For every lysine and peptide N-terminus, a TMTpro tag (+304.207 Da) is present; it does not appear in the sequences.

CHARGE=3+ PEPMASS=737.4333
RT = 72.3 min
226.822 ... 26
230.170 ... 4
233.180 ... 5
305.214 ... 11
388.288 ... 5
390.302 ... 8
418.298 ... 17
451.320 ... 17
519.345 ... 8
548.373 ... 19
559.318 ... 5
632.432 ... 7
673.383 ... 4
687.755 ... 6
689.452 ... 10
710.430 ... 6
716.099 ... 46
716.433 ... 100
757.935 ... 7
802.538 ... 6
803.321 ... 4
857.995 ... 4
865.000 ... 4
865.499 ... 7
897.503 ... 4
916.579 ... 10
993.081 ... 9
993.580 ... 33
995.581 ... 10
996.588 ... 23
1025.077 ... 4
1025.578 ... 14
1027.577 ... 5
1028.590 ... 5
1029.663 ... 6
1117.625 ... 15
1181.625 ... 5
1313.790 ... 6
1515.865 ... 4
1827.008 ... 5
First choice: ITIGLNLPSGEM[Oxidation]GRK [99%]
Modifications: oxidation on M12
Error: +1.4 ppm
Bonds covered: 8 of 14
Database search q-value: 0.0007
Measured neutral mass: 2209.278 Da
Order not shown by the fragments: P8-R14
Marked peaks: cleaved tag at 305.214; a1 at 390.302; b1 at 418.298; y1 at 451.320; b2 at 519.345; b3 at 632.432; b4 at 689.452; precursor-64^3 at 716.099; precursor-64^3 M+1 at 716.433; b5 at 802.538; b6 at 916.579; b7 at 1029.663; y8-64 at 1117.625; y8 at 1181.625

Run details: Peptides were produced with trypsin as the protease. Instrument = Orbitrap Fusion Lumos.